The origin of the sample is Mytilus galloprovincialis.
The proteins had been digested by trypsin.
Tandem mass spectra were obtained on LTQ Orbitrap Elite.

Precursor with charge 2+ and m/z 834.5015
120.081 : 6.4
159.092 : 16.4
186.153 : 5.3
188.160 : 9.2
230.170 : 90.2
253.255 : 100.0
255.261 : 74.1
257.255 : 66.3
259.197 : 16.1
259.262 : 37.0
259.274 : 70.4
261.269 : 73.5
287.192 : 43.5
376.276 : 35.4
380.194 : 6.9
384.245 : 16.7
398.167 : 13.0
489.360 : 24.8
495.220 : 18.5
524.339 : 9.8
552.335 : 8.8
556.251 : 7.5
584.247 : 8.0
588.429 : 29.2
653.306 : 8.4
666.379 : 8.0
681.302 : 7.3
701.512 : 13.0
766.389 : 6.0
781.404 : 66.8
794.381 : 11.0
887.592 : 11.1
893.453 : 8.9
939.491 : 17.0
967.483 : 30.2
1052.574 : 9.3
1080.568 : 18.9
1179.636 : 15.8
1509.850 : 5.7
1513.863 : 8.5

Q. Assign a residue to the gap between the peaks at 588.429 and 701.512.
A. Difference 113.083, in line with leucine or isoleucine (L/I) (residue mass 113.084).

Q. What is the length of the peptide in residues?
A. The peptide is 11 residues long.

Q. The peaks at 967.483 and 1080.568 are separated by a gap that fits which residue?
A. A residue mass of 113.084, that of leucine or isoleucine (L/I), matches the observed gap of 113.085.

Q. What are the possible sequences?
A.
* (tmt)-GPPANDWIVIK(tmt) 0.99

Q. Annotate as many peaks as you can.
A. imm W at 159.092, cleaved tag at 230.170, a1 at 259.197, b1 at 287.192, y1 at 376.276, int PPAN at 380.194, b2 at 384.245, int PAND at 398.167, y2 at 489.360, int PPAND at 495.220, a4 at 524.339, b4 at 552.335, int PANDW at 584.247, y3 at 588.429, b5 at 666.379, int PPANDW at 681.302, y4 at 701.512, b6 at 781.404, y5 at 887.592, a7 at 939.491, b7 at 967.483, a8 at 1052.574, b8 at 1080.568, b9 at 1179.636

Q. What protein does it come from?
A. Transglutaminase 1 (MGAL_10B021275, A0A8B6FEN0), residues 488 to 498; it is shared, with other genes numbering 1.

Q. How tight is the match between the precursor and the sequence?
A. The computed m/z is 834.4979; the error is therefore +4.3 ppm.